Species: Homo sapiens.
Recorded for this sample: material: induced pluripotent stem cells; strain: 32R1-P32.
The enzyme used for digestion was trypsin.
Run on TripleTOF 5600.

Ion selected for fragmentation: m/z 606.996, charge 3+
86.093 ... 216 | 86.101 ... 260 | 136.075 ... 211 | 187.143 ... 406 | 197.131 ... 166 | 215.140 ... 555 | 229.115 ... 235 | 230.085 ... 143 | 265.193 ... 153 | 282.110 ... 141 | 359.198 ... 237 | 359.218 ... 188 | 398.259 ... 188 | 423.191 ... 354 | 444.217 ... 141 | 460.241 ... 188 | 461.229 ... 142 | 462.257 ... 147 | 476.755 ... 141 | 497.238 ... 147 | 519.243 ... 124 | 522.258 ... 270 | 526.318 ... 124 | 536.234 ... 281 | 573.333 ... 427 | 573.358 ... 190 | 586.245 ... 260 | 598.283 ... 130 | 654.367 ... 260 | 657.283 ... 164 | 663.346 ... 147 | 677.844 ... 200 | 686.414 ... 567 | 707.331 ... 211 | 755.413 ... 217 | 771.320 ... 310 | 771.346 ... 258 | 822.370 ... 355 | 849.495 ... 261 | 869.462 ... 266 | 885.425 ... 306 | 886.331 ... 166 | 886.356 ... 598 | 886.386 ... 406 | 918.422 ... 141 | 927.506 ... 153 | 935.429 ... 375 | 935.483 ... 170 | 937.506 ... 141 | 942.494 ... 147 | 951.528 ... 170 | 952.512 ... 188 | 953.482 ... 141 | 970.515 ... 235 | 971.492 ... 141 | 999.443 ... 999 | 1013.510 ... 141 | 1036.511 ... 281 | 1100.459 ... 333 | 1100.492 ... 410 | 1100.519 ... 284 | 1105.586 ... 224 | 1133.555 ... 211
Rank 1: RIQQQTNTYIITPSR
P(correct): 0.99
PTMs: none
Chemical formula: C78H131N25O25
Theoretical neutral mass: 1817.9748 Da
Bond coverage: 8 of 14
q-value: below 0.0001
Protein's organism: Homo sapiens
Fragment ions:
86.093 ... 216 = ? | 86.101 ... 260 = ? | 136.075 ... 211 = imm(Y) | 187.143 ... 406 = ? | 197.131 ... 166 = ? | 215.140 ... 555 = ? | 229.115 ... 235 = ? | 230.085 ... 143 = ? | 265.193 ... 153 = ? | 282.110 ... 141 = ? | 359.198 ... 237 = y3 | 359.218 ... 188 = ? | 398.259 ... 188 = ? | 423.191 ... 354 = ? | 444.217 ... 141 = ? | 460.241 ... 188 = ? | 461.229 ... 142 = ? | 462.257 ... 147 = ? | 476.755 ... 141 = b8-H2O 2+ | 497.238 ... 147 = ? | 519.243 ... 124 = ? | 522.258 ... 270 = ? | 526.318 ... 124 = b4 | 536.234 ... 281 = ? | 573.333 ... 427 = y5 | 573.358 ... 190 = ? | 586.245 ... 260 = ? | 598.283 ... 130 = ? | 654.367 ... 260 = b5 | 657.283 ... 164 = ? | 663.346 ... 147 = ? | 677.844 ... 200 = ? | 686.414 ... 567 = y6 | 707.331 ... 211 = ? | 755.413 ... 217 = b6 | 771.320 ... 310 = ? | 771.346 ... 258 = ? | 822.370 ... 355 = ? | 849.495 ... 261 = y7 | 869.462 ... 266 = b7 | 885.425 ... 306 = ? | 886.331 ... 166 = ? | 886.356 ... 598 = ? | 886.386 ... 406 = ? | 918.422 ... 141 = ? | 927.506 ... 153 = ? | 935.429 ... 375 = ? | 935.483 ... 170 = ? | 937.506 ... 141 = ? | 942.494 ... 147 = ? | 951.528 ... 170 = ? | 952.512 ... 188 = b8-H2O | 953.482 ... 141 = b8-NH3 | 970.515 ... 235 = b8 | 971.492 ... 141 = ? | 999.443 ... 999 = ? | 1013.510 ... 141 = ? | 1036.511 ... 281 = ? | 1100.459 ... 333 = ? | 1100.492 ... 410 = ? | 1100.519 ... 284 = ? | 1105.586 ... 224 = ? | 1133.555 ... 211 = b9